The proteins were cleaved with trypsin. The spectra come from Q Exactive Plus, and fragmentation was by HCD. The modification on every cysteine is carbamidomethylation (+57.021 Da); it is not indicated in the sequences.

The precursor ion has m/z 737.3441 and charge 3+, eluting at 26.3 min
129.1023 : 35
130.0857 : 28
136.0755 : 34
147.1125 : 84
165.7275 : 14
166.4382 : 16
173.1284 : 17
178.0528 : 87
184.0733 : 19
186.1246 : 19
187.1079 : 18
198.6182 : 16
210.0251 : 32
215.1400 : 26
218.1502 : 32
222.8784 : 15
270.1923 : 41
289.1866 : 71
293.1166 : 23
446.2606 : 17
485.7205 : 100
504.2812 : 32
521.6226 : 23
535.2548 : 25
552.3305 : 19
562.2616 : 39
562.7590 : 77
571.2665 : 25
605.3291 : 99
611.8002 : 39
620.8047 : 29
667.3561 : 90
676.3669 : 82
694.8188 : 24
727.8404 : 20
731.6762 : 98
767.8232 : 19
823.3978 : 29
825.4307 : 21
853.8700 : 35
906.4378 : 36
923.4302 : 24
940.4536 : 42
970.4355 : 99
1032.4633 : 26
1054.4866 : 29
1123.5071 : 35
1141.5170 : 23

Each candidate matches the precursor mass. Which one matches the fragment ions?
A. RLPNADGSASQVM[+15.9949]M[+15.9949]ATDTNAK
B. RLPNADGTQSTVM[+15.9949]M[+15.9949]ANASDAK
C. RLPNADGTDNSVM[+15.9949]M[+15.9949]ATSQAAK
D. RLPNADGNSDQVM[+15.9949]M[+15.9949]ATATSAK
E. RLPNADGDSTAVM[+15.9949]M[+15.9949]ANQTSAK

Final answer: C, RLPNADGTDNSVM[+15.9949]M[+15.9949]ATSQAAK.

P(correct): 0.99
Peak labels: 485.7205 y(9)++, 970.4355 y(9)+, 605.3291 y(6)+, 731.6762 precursor-NH3+++, 667.3561 b(6)+, 147.1125 y(1)+, 676.3669 y(7)+, 562.7590 b(11)-NH3++, 289.1866 y(3)+, 940.4536 b(9)+, 270.1923 b(2)+, 562.2616 b(11)-H2O++, 611.8002 b(12)-H2O++, 906.4378 y(9)-CH4SO+, 129.1023 y(1)-H2O+, 853.8700 b(16)++, 1123.5071 b(11)-H2O+, 504.2812 y(5)+, 218.1502 y(2)+, 823.3978 y(8)+, 1054.4866 b(10)+, 620.8047 b(12)++, 130.0857 y(1)-NH3+, 1032.4633 b(20)++, 571.2665 b(11)++, 535.2548 y(10)++, 923.4302 b(9)-NH3+, 1141.5170 b(11)+, 825.4307 b(8)+, 552.3305 b(5)+, 767.8232 b(14)++, 187.1079 SV internal